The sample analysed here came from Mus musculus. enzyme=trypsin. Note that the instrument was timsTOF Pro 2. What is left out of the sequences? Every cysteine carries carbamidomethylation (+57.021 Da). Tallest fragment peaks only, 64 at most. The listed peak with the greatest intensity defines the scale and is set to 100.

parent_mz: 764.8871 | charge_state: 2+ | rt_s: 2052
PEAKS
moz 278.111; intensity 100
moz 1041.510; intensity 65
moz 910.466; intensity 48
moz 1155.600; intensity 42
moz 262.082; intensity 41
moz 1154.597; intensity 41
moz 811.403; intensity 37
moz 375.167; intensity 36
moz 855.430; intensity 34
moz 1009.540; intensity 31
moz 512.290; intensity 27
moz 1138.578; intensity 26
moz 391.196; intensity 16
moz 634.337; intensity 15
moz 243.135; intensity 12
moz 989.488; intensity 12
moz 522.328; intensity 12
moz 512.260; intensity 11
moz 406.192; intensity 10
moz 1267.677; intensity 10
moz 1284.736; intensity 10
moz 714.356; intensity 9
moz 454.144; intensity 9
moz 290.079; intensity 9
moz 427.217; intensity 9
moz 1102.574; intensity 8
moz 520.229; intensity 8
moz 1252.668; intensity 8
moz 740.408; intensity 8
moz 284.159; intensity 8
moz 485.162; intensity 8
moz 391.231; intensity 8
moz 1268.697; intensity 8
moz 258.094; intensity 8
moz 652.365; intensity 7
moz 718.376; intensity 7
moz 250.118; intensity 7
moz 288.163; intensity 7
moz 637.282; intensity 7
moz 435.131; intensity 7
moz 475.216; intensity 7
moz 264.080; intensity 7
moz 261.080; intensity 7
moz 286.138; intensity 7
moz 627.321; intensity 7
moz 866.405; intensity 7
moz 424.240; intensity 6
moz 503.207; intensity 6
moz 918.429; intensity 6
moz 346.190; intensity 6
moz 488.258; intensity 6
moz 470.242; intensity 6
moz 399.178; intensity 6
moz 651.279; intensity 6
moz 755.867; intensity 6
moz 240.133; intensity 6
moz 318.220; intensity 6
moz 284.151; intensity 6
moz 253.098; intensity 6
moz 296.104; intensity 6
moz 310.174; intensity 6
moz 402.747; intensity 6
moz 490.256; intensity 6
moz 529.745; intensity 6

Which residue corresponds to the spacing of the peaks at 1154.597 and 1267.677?
The match is leucine or isoleucine (L/I): gap 113.080, residue mass 113.084.

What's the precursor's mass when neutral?
1527.760 Da, obtained as 2 × (m/z − 1.00728).

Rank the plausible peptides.
TCILWDLDHLSR
Assignment confidence: 0.99

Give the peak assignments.
y(4)	512.290
y(5) +D	627.321
y(6) +L	740.408
y(7) +D	855.430
y(8) +W	1041.510
y(9) +L	1154.597
y(10) +I	1267.677
y(10)^2	634.337
y(11)^2 +C	714.356
b(2) +TC	262.082
b(3) +I	375.167
b(4) +L	488.258
y(8)-H2O^2	512.260
b(4)-H2O	470.242
prec-H2O^2	755.867
y(9) isotope	1155.600
Apparently also in the isolation window: YNIEVVCEYIVK, 2+, precursor 764.89. Ions: b(2) 278.111, b(3) 391.196, y(4) 522.328, b(6) 718.376, y(6) 811.403, y(7) 910.466, y(8) 1009.540, y(9) 1138.578